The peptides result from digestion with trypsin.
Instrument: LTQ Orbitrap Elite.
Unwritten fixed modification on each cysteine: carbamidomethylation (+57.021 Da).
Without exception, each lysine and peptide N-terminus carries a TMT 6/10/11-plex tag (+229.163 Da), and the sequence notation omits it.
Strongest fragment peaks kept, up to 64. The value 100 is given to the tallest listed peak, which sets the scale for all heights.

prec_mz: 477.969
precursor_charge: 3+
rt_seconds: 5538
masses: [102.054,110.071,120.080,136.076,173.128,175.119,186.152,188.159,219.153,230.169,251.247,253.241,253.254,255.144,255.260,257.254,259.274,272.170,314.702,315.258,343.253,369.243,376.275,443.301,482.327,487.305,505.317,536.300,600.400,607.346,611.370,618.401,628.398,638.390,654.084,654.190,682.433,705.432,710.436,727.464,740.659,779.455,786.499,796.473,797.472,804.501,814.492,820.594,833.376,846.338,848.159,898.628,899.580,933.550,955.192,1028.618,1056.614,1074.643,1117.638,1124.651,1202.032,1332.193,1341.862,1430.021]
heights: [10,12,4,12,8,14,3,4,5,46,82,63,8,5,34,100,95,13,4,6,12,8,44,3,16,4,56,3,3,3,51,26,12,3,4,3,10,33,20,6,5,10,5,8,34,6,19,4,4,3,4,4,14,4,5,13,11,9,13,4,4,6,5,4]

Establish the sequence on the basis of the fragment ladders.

In neutral form, the 3+ precursor at m/z 477.969 has a mass of 1430.885 Da.

y ladder (C-terminus first), start = water + proton (19.018):
y1 376.275: +357.257 = K(+229.16)
y2 505.317: +129.042 = E
y3 618.401: +113.084 = L/I
y4 705.432: +87.031 = S
y5 804.501: +99.069 = V
y6 933.550: +129.049 = E
From the end of the y ladder to the whole peptide (MH+): 498.34 = a gap that could be L/I + R, after taking off the terminal +229.16

b series, read from the N-terminus, beginning at a proton (1.007):
b ion 628.398: +627.391 = a gap (residues unknown)
b ion 727.464: +99.066 = V
b ion 814.492: +87.028 = S
b ion 1056.614: +242.122 = a gap that could be E + L/I
Last b ion to MH+ minus water: 357.27 = K(+229.16)

The steps fix (498.34 Da)EVSLEK, where a mass stands for residues that they leave open. Read L as L or I.

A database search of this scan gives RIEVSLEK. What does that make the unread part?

The gap of 498.34 is (+229.16)-RI, calculated 498.348.
The peptide's calculated mass is 1430.886 Da.

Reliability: 99%
Fragment assignments:
  505.317 y2
  611.370 b3-NH3
  230.169 whole tag
  376.275 y1
  797.472 b5-NH3
  705.432 y4
  618.401 y3
  710.436 b4-NH3
  814.492 b5
  482.327 b2-NH3
  1028.618 y7-H2O
  628.398 b3
  1056.614 b7
  102.054 Imm-E
  804.501 y5
  727.464 b4
  786.499 a5
  314.702 b3++
  487.305 y2-H2O
  933.550 y6
  600.400 a3